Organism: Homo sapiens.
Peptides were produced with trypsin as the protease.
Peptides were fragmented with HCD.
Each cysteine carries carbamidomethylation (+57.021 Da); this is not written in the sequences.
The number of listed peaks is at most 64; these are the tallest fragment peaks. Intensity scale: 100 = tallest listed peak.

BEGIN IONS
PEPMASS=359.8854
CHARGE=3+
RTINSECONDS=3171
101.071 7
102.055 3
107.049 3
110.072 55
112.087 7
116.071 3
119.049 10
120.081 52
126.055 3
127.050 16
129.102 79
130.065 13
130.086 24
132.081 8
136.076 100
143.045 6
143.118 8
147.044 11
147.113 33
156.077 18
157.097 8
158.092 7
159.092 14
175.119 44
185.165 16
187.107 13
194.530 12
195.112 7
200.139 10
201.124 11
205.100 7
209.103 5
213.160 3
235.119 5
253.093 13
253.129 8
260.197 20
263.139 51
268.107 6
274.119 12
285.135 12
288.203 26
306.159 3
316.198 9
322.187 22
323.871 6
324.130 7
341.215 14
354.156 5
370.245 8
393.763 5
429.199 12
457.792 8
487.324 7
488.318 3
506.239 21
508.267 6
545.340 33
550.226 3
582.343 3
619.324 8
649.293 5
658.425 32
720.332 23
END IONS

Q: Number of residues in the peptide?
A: A total of 10 residues.

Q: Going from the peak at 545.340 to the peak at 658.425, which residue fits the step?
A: The separation is 113.085, consistent with leucine or isoleucine (L/I) at residue mass 113.084.

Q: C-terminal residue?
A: Arginine, symbol R.

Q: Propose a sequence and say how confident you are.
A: YGAKLGTVIR (confident)

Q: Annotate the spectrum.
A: imm(R-NH3) 112.09 | imm(Y) 136.08 | y1-NH3 158.09 | y1 175.12 | b3-H2O 274.12 | y2 288.20 | y3-NH3 370.25 | y7²⁺ 393.76 | y9²⁺ 457.79 | y4 488.32 | y5 545.34 | y6 658.43

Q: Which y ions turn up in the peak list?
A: y1, y2, y4, y5, y6, y7 and y9.

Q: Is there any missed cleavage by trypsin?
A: Missed sites: 1, after K4.